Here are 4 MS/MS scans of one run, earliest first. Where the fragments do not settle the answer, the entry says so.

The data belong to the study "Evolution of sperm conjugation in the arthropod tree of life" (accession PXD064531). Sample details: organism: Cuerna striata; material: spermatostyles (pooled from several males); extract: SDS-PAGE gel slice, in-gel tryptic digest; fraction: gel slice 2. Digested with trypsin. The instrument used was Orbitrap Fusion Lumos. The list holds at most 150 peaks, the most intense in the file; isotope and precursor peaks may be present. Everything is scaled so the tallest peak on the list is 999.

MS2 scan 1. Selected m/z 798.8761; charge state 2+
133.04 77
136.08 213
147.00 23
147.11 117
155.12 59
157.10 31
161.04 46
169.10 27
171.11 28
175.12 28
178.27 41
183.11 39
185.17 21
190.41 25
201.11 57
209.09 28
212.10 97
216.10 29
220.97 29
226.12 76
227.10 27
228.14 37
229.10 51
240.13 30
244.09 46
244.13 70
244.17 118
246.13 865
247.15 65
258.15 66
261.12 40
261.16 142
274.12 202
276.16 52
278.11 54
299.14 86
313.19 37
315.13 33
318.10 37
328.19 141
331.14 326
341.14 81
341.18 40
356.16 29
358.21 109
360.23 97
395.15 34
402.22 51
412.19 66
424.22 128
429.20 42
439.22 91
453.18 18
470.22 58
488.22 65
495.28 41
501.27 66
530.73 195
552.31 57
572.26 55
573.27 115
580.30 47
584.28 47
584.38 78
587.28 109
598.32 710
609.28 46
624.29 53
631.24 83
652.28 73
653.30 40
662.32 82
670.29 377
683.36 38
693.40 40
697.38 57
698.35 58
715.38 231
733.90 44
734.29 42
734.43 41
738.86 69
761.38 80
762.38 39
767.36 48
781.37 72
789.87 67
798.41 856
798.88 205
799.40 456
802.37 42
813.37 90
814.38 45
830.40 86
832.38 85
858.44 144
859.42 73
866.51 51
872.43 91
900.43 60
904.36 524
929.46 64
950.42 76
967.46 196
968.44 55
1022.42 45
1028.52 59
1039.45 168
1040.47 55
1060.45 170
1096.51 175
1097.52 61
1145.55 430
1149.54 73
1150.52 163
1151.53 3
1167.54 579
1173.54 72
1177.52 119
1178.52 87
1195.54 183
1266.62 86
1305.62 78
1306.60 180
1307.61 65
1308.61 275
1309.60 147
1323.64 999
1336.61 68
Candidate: C(cam)IGVAEHDVGIYNK and a sodium ion in place of a proton (+21.982 Da), position not fixed by the fragments
Confidence: probable, 90%
Annotated peaks:
133.04: a1
136.08: immonium Y
147.11: y1
157.10: internal GV
171.11: internal IG
228.14: internal GVA
244.13: y2-17
246.13: a2
261.16: y2
274.12: b2
278.11: internal YN
331.14: b3
424.22: y3
530.73: b10^2+
584.28: y10^2+
587.28: b11^2+
662.32: y12^2+
693.40: y6
767.36: b7
789.87: p-18^2+
798.88: p^2+
813.37: y7-17
814.38: y7-17 M+1
830.40: y7
904.36: b8
950.42: y8-17
967.46: y8
1060.45: b10
1096.51: y9
1097.52: y9 M+1
1145.55: a11
1149.54: y10-18
1150.52: y10-17
1151.53: y10-17 M+1
1167.54: y10
1173.54: b11
1266.62: y11
1305.62: y12-18
1306.60: y12-17
1307.61: y12-17 M+1
1308.61: a12
1323.64: y12
1336.61: b12

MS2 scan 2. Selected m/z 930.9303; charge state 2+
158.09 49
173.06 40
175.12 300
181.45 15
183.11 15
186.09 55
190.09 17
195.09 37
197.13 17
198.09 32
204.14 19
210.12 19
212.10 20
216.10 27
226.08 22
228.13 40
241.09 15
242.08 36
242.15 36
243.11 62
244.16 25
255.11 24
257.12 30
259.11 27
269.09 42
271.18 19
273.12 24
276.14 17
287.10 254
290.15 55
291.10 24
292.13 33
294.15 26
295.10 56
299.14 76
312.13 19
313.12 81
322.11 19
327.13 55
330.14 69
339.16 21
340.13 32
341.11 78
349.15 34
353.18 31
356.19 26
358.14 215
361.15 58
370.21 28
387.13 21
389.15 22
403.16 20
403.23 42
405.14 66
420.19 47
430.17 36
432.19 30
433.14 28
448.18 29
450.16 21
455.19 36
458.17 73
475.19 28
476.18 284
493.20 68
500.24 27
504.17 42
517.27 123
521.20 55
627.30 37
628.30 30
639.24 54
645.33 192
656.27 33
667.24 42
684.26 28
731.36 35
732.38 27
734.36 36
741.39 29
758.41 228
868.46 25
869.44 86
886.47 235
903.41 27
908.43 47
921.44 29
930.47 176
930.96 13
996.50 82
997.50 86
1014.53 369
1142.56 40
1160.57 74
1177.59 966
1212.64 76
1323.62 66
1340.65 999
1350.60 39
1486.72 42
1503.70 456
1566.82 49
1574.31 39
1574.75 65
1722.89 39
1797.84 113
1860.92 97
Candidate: N(deam)GNAYYYQQLQNLDR
Confidence: probable, 90%
Chemical formula: C81H117N23O28 | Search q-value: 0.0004
Annotated peaks:
158.09: y1-17
173.06: b2
175.12: y1
186.09: internal NA
228.13: internal NL
242.15: internal QL
243.11: internal QN
257.12: internal QQ
259.11: a3
269.09: b3-18
273.12: y2-17
287.10: b3
290.15: y2
292.13: internal YQ
299.14: internal YY-28
327.13: internal YY
330.14: a4
340.13: b4-18
341.11: b4-17
349.15: internal NAY
356.19: internal LQN
358.14: b4
403.23: y3
455.19: internal YYQ
493.20: a5
500.24: y4-17
504.17: b5-17
517.27: y4
521.20: b5
645.33: y5
667.24: b6-17
684.26: b6
741.39: y6-17
758.41: y6
868.46: y7-18
869.44: y7-17
886.47: y7
996.50: y8-18
997.50: y8-17
1014.53: y8
1160.57: y9-17
1177.59: y9
1323.62: y10-17
1340.65: y10
1503.70: y11
1574.75: y12

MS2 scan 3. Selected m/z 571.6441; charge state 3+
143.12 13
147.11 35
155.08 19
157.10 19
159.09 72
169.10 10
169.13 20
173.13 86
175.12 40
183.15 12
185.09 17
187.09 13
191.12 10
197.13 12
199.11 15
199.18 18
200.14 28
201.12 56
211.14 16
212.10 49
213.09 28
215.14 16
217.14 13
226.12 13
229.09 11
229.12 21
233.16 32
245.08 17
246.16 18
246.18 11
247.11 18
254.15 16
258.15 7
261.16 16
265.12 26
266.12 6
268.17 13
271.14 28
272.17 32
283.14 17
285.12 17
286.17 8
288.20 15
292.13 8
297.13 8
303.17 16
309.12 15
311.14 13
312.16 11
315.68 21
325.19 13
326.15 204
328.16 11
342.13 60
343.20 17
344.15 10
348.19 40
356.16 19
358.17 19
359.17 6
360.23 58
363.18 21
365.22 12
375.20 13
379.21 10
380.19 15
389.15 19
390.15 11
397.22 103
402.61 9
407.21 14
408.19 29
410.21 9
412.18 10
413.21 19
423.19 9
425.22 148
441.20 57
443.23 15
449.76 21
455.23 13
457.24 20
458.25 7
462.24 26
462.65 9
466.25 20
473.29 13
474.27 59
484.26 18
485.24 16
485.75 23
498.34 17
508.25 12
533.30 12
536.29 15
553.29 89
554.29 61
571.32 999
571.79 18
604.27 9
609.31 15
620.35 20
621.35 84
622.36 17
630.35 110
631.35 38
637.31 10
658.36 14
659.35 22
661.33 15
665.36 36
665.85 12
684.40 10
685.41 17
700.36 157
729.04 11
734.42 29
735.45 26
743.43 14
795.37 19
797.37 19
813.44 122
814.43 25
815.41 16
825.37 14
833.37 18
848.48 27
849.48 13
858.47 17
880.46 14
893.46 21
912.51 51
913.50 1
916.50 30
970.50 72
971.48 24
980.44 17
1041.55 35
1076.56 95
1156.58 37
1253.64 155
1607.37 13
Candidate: GVNLPGVPVDLPAVSEK and a sodium ion in place of a proton (+21.982 Da), position not fixed by the fragments
Confidence: uncertain, 40%
Annotated peaks:
147.11: y1
157.10: b2
258.15: y2-18
271.14: b3
315.68: y6^2+
363.18: y3
533.30: y5
620.35: b7-17
630.35: y6
631.35: y6 M+1
665.36: y13^2+
734.42: b8
743.43: y7
970.50: b10
1076.56: y10

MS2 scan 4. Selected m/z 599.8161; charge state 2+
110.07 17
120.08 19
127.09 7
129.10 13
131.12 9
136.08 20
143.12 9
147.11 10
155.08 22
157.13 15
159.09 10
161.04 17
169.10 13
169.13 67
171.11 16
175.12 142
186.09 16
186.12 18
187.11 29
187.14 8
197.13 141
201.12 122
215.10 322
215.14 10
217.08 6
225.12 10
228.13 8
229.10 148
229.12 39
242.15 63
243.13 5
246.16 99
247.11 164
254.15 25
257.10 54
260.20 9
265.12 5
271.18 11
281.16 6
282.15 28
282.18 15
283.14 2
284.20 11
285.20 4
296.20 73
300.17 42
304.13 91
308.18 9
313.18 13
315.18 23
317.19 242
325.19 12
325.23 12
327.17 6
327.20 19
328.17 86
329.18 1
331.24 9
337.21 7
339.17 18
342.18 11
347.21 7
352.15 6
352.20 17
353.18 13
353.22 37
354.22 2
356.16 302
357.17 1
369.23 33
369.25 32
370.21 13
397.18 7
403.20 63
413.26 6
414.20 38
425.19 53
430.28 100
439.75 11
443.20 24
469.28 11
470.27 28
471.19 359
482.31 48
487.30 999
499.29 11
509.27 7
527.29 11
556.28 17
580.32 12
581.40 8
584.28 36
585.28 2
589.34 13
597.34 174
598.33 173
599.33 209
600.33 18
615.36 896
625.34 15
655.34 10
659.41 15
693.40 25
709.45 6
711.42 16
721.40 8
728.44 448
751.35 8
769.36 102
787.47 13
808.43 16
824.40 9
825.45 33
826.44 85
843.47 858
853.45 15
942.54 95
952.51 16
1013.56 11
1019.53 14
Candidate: C(pyrocam)IVDLQGLAAR
Confidence: favoured, 75%
Annotated peaks:
143.12: internal GL-28
171.11: internal GL
175.12: y1
186.09: internal QG
187.11: internal VD-28
215.10: internal VD
229.10: a2
242.15: internal LQ
246.16: y2
257.10: b2
300.17: y3-17
308.18: y6^2+
313.18: internal GLAA
317.19: y3
328.17: a3
329.18: a3 M+1
356.16: b3
357.17: b3 M+1
370.21: internal QGLA
414.20: internal DLQG
430.28: y4
443.20: a4
470.27: y5-17
471.19: b4
487.30: y5
556.28: a5
584.28: b5
585.28: b5 M+1
615.36: y6
711.42: y7-17
728.44: y7
751.35: b7-18
769.36: b7
825.45: y8-18
826.44: y8-17
843.47: y8
942.54: y9